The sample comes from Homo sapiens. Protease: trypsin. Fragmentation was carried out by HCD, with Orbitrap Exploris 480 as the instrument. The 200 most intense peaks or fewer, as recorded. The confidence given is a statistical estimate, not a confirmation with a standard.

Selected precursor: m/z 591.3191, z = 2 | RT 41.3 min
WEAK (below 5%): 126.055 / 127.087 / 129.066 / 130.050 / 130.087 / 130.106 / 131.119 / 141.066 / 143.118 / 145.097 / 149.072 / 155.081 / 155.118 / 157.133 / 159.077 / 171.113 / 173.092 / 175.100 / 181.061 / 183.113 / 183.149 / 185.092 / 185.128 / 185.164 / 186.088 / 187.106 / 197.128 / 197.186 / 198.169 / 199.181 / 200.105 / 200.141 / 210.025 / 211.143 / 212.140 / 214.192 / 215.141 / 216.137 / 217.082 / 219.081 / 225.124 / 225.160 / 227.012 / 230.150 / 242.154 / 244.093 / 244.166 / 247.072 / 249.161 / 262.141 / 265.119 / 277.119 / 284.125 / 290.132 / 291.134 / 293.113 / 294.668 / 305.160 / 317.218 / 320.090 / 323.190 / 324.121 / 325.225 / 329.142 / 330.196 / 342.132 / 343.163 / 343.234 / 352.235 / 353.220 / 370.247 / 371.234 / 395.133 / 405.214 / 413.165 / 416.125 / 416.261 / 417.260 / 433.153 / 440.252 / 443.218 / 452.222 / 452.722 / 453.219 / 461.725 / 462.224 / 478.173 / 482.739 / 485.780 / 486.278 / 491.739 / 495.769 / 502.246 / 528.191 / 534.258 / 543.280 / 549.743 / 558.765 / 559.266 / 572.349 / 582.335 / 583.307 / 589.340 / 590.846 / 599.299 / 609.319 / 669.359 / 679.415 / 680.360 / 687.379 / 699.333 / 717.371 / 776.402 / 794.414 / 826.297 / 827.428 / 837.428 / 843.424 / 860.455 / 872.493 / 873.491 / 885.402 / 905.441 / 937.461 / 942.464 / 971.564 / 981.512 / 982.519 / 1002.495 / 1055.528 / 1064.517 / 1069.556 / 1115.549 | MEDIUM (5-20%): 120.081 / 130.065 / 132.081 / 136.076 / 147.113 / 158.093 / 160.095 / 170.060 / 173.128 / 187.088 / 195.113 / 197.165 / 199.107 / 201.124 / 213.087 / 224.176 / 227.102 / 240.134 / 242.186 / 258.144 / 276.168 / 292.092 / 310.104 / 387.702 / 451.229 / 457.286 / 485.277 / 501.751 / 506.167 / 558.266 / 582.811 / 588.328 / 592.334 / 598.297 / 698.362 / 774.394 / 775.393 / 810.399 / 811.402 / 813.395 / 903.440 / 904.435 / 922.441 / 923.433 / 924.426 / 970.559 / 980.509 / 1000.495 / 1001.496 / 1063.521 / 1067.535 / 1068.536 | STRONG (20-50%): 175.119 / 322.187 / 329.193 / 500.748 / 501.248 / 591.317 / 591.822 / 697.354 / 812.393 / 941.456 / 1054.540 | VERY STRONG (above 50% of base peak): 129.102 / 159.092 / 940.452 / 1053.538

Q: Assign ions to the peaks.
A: 175.119 y1, 322.187 y2, 451.229 y3, 598.297 y4, 812.393 y6, 940.452 y7, 1053.538 y8, 242.186 b2, 370.247 b3, 485.277 b4, 860.455 b7, 158.093 y1-NH3, 305.160 y2-NH3, 922.441 y7-H2O, 923.433 y7-NH3, 461.725 y7-H2O^2, 224.176 b2-H2O, 225.160 b2-NH3, 352.235 b3-H2O, 353.220 b3-NH3, 843.424 b7-NH3, 214.192 a2, 582.811 parent-NH3^2, 591.317 parent^2, 343.163 QDV internal, 120.081 Imm-F, 323.190 y2 isotope, 462.224 y7-H2O^2 isotope, 486.278 b4 isotope, 591.822 parent^2 isotope, 599.299 y4 isotope, 813.395 y6 isotope, 941.456 y7 isotope, 942.464 y7 2nd isotope, 1054.540 y8 isotope

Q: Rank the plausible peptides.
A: KLQDVFEFR
Assignment confidence: almost certain, 99%

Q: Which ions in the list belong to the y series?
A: y1, y2, y3, y4, y6, y7 and y8.

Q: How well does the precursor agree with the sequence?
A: Computed m/z 591.3193, giving -0.3 ppm error.

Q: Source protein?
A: Bromodomain-containing protein 2 (BRD2, P25440), residues 441 to 449.